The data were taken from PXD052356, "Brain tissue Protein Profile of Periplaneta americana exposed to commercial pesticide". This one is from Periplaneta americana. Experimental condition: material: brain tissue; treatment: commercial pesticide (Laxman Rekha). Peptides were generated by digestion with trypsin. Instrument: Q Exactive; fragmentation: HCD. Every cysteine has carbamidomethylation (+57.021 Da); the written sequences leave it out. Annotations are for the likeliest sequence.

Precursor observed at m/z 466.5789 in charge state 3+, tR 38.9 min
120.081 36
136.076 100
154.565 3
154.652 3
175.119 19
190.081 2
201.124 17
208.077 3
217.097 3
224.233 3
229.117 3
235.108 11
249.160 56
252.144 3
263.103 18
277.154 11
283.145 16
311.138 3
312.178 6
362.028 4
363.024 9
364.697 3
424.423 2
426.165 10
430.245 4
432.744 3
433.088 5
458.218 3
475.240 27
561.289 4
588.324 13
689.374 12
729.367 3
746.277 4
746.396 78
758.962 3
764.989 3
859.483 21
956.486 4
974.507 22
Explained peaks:
136.076	imm. Y
746.396	y6
249.160	a2
120.081	imm. F
475.240	y3
974.507	y8
859.483	y7
175.119	y1
263.103	int FD
201.124	int DI-CO
283.145	int YF-CO
588.324	y4
689.374	y5
235.108	int FD-CO
277.154	b2
426.165	int YFD
312.178	y2
430.245	y7^2
956.486	y8-H2O
561.289	y9^2
729.367	y6-NH3
311.138	int YF
458.218	y3-NH3
364.697	y6-H2O^2
229.117	int DI
Best match: LYFDIGTLYHR
Confidence in the match: 0.99
Modified residues: none
Elemental formula: C67H96N16O17
Calculated monoisotopic mass: 1396.7139 Da
Intensity explained: 91%
Bonds covered: 9 of 10